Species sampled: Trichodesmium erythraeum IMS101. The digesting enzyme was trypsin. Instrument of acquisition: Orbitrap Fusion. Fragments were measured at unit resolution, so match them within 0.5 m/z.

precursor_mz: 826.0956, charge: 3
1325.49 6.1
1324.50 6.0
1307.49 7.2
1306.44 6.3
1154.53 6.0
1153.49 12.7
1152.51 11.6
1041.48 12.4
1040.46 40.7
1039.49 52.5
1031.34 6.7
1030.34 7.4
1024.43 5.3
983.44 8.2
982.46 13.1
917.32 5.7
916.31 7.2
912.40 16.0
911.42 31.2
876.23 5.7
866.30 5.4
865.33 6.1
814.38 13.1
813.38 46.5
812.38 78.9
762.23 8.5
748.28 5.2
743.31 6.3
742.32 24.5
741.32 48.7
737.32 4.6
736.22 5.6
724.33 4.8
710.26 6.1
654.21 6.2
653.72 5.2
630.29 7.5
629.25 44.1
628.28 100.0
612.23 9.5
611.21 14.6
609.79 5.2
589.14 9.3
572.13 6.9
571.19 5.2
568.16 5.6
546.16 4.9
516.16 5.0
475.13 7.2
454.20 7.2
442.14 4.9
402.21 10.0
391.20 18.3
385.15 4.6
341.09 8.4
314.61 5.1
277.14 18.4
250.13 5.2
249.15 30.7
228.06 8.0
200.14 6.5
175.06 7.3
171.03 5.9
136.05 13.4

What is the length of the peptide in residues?
Number of residues: 23.

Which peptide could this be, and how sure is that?
YINPTFESAEATLGAVALPENLR (secure)

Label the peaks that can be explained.
628.28 is y5, 812.38 is y7, 1039.49 is y10, 741.32 is y6, 813.38 is y7 iso1, 629.25 is y5 iso1, 1040.46 is y10 iso1, 911.42 is y8, 249.15 is a2, 742.32 is y6 iso1, 277.14 is b2, 391.20 is b3, 912.40 is y8 iso1, 611.21 is y5-NH3, 136.05 is immonium Y, 982.46 is y9, 1152.51 is b10 or y11, 402.21 is y3, 589.14 is b5, 983.44 is y9 iso1, 175.06 is y1, 1307.49 is b12-NH3, 572.13 is b5-NH3, 865.33 is b7, 1325.49 is b12 iso1, 710.26 is b13-H2O^2, 1324.50 is b12, 736.22 is b6, 571.19 is b5-H2O, 314.61 is y5^2, 724.33 is y6-NH3, 385.15 is y3-NH3

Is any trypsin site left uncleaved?
No, none.